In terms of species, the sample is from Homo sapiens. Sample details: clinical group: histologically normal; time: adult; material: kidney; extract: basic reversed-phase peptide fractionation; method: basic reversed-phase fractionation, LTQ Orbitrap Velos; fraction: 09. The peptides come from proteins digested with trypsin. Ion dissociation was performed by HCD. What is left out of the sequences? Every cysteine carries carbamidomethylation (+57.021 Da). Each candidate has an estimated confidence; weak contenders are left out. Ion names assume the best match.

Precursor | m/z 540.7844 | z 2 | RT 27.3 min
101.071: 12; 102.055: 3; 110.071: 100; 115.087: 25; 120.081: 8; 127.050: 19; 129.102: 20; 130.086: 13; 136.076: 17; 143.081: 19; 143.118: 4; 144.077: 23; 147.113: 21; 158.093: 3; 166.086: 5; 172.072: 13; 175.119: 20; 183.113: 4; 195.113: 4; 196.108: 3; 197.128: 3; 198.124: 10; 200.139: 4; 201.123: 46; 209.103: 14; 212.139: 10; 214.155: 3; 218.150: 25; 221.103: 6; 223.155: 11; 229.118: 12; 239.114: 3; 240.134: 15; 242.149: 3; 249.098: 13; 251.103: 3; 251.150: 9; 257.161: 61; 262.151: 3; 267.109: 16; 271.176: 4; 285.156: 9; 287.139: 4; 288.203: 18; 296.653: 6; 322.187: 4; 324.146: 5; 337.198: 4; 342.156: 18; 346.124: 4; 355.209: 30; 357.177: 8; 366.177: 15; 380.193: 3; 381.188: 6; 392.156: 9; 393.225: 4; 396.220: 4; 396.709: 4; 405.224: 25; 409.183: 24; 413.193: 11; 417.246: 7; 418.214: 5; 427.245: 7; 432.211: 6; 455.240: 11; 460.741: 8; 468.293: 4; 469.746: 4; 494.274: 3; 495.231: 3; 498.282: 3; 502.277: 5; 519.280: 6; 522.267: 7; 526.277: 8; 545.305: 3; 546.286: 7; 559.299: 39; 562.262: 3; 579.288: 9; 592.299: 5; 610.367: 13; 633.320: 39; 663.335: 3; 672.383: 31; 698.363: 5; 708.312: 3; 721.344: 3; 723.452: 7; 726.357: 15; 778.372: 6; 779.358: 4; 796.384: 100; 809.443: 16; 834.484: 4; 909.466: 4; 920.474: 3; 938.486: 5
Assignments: y1 = 147.113 | y2 = 218.150 | y3 = 355.209 | y4 = 502.277 | y5 = 559.299 | y6 = 672.383 | y7 = 809.443 | y7^2 = 405.224 | y8 = 938.486 | y8^2 = 469.746 | b1 = 143.081 | b3 = 409.183 | b4 = 522.267 | b5 = 579.288 | b6 = 726.357 | b7^2 = 432.211 | y1-H2O = 129.102 | y1-NH3 = 130.086 | y2-H2O = 200.139 | y2-NH3 = 201.123 | y3-H2O = 337.198 | y7-NH3^2 = 396.709 | y8-H2O = 920.474 | y8-H2O^2 = 460.741 | a1 = 115.087 | a3 = 381.188 | a4 = 494.274 | a6 = 698.363 | internal GFH = 342.156 | internal EHI = 380.193 | internal GFHA = 413.193 | internal HIGF = 455.240 | imm E = 102.055 | imm H = 110.071 | imm F = 120.081
Suggested sequence: (+43.01)-VEHIGFHAK, probability 0.99
Calculated monoisotopic mass: 1079.5512 Da; Explained intensity: 46%; Bonds covered: 8 of 8; Source protein: Cubilin (CUBN, O60494)